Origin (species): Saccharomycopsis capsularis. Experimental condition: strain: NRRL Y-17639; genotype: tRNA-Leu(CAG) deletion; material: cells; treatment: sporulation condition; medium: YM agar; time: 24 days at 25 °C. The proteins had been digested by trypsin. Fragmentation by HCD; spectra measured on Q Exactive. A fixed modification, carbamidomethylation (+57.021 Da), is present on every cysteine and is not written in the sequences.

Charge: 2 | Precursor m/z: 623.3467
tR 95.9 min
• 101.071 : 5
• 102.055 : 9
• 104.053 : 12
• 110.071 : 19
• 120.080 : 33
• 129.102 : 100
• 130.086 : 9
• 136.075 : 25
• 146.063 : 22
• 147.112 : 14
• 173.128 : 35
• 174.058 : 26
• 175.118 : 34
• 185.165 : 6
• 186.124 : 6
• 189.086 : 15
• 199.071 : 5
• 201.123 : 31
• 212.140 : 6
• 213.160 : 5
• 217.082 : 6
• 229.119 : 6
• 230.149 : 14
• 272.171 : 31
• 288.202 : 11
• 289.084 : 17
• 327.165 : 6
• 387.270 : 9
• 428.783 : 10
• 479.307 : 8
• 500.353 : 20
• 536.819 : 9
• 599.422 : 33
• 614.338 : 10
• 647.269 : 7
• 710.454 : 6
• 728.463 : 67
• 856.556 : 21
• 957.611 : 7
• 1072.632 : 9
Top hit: (+42.01)-MDTKEVLVLR 99%
Monoisotopic mass: 1244.6799 Da
Bonds covered: 9 of 9
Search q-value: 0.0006
Protein: Small ribosomal subunit protein RACK1 (DASC09_035280, A0AAV5QN41)
Precursor neutral mass: 1244.679 Da
Order not fixed by the main ion series: none
Peak assignments: Imm-E = 102.055, Imm-M = 104.053, a1 = 146.063, b1 = 174.058, y1 = 175.118, int VL-CO = 185.165, int DT-CO = 189.086, int DT-H2O = 199.071, int EV-CO = 201.123, int TK-H2O = 212.140, int VL = 213.160, int DT = 217.082, int EV = 229.119, int TK = 230.149, y2 = 288.202, b2 = 289.084, y3 = 387.270, y7^2 = 428.783, y8^2 = 479.307, y4 = 500.353, y9^2 = 536.819, y5 = 599.422, p-H2O^2 = 614.338, b5 = 647.269, y6-H2O = 710.454, y6 = 728.463, y7 = 856.556, y8 = 957.611, y9 = 1072.632